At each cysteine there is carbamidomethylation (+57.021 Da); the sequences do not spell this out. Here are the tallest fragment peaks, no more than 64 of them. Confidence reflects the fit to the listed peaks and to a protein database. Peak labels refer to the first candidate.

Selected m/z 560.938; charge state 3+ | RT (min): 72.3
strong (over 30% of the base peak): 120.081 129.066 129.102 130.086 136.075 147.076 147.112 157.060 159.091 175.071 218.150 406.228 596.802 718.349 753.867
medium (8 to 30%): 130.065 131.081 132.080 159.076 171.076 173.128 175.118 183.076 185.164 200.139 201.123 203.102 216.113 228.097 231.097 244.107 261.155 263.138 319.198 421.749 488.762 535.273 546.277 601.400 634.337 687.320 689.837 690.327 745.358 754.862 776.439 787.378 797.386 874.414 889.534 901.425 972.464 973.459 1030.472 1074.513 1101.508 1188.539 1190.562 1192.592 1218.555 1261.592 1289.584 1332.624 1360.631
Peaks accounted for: y1-H2O+ = 129.102; y12++ = 718.349; y13++ = 753.867; y1+ = 147.112; immonium W = 159.091; a2+ = 147.076; y1-NH3+ = 130.086; b2-H2O+ = 157.060; y10++ = 596.802; y2+ = 218.150; int AG = 129.066; b2+ = 175.071; y4+ = 406.228; b3-H2O+ = 228.097; y11++ = 689.837; y3+ = 319.198; y2-NH3+ = 201.123; y9++ = 546.277; int GW = 244.107; int SA-CO = 131.081; y14++ = 797.386; y8++ = 488.762; int SA = 159.076; y5+ = 535.273; y13-NH3++ = 745.358; y10+ = 1192.592; y2-H2O+ = 200.139; y9-NH3+ = 1074.513; int GW-CO = 216.113; y6+ = 634.337
Top candidate: SSAGWTDRWVESTAK [99%]
Chemical formula: C73H109N21O25
Matched intensity: 61%
Backbone bonds with an ion: 13 of 14
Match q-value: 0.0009
Neutral mass: 1679.792 Da
Order not shown by the fragments: R8-W9

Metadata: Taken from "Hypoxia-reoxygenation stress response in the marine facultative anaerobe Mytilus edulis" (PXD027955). Organism(s): Mytilus edulis. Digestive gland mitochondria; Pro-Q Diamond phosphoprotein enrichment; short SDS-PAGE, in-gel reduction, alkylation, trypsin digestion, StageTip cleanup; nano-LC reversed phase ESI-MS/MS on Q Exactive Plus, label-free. Experimental condition: material: digestive gland mitochondria; extract: phosphoprotein enrichment; treatment: hypoxia-reoxygenation (10 min anoxia, 15 min reoxygenation). Proteins were digested with trypsin.